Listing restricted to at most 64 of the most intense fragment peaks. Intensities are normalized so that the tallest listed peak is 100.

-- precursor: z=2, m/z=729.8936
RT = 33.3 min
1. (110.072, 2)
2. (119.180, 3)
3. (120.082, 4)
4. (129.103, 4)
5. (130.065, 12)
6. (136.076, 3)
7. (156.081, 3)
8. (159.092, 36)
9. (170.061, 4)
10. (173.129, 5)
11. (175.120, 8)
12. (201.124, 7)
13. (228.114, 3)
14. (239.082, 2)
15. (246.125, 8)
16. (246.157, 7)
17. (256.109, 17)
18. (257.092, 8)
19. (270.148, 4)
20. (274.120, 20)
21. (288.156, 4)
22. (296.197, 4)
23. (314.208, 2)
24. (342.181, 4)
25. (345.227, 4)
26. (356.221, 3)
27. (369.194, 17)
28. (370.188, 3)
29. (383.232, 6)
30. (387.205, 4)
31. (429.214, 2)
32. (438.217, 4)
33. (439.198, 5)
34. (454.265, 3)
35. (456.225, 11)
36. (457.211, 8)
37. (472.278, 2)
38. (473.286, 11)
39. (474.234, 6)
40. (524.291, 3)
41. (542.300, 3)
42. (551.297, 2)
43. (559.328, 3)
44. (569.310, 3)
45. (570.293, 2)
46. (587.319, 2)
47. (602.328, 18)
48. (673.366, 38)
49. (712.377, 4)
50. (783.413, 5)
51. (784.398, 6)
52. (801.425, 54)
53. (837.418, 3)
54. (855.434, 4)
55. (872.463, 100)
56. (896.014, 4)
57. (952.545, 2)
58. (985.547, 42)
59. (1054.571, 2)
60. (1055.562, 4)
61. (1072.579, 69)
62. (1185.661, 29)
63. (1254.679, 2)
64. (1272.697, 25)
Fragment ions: y1+ = 175.120 | y2+ = 246.157 | y3+ = 345.227 | y4+ = 473.286 | y5+ = 602.328 | y6+ = 673.366 | y7+ = 801.425 | y8+ = 872.463 | y9+ = 985.547 | y10+ = 1072.579 | y11+ = 1185.661 | y12+ = 1272.697 | b2+ = 274.120 | b3+ = 387.205 | b4+ = 474.234 | b5+ = 587.319 | y7-H2O+ = 783.413 | y7-NH3+ = 784.398 | y8-NH3+ = 855.434 | y10-H2O+ = 1054.571 | y10-NH3+ = 1055.562 | y12-H2O+ = 1254.679 | b2-H2O+ = 256.109 | b3-H2O+ = 369.194 | b4-H2O+ = 456.225 | b5-H2O+ = 569.310 | a2+ = 246.125 | a5+ = 559.328 | int(SL-CO) = 173.129 | int(SL) = 201.124 | int(SLS-H2O) = 270.148 | int(SLS) = 288.156 | int(LSL-H2O) = 296.197 | int(LSL) = 314.208 | Imm-W = 159.092
Candidate sequences:
* WSLSLAQAEQVAR [confident, 99%]
Mods: none; Monoisotopic mass: 1457.7627 Da; Error: +6.8 ppm; Bonds covered: 12 of 12; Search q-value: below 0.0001; Protein: Phosphoenolpyruvate synthase (DVU_1833, Q72B07); Location: 387-399; Organism: Nitratidesulfovibrio vulgaris; Precursor neutral mass: 1457.773 Da; Residues the ladder does not order: none

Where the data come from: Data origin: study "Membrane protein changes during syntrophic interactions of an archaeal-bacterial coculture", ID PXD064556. The study's record names Nitratidesulfovibrio vulgaris str. Hildenborough and Methanococcus maripaludis S2. The sample: material: whole cells; medium: CCMA medium, anaerobic, 37 °C; time: stationary phase. Protease for the digest: trypsin. Recorded with HCD fragmentation (instrument: Orbitrap Exploris 480).